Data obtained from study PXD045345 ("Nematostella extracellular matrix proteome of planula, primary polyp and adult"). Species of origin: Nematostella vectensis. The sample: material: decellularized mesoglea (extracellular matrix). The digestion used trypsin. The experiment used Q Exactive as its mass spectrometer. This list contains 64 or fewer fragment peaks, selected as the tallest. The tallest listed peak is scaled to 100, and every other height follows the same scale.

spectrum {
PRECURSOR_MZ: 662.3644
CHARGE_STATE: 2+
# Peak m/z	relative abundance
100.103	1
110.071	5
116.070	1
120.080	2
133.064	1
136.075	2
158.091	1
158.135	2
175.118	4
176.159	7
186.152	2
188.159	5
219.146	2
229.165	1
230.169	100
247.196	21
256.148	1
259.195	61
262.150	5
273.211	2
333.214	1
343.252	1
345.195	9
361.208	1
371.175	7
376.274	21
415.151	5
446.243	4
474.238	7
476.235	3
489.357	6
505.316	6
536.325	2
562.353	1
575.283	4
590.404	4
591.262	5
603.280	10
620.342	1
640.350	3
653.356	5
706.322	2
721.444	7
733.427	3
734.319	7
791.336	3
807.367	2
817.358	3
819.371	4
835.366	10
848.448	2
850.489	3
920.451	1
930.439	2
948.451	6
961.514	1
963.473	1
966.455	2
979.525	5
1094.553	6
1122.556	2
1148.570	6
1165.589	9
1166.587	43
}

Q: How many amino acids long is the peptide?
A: It has 7 residues.

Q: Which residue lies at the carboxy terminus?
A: K = lysine.

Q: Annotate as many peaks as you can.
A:
mz,ion
230.169,whole tag
345.195,b_1+
376.274,y_1+
446.243,a_2+
474.238,b_2+
489.357,y_2+
575.283,a_3+
590.404,y_3+
603.280,b_3+
653.356,prec-H2O++
706.322,a_4+
721.444,y_4+
734.319,b_4+
807.367,a_5+
817.358,b_5-H2O+
835.366,b_5+
850.489,y_5+
920.451,a_6+
930.439,b_6-H2O+
948.451,b_6+
961.514,y_6-H2O+
979.525,y_6+

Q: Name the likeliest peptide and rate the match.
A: (+229.16)-DEEMTLK(+229.16) (99%)

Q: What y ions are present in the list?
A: y1, y2, y3, y4, y5 and y6.

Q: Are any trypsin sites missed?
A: None.

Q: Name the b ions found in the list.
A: b1, b2, b3, b4, b5 and b6.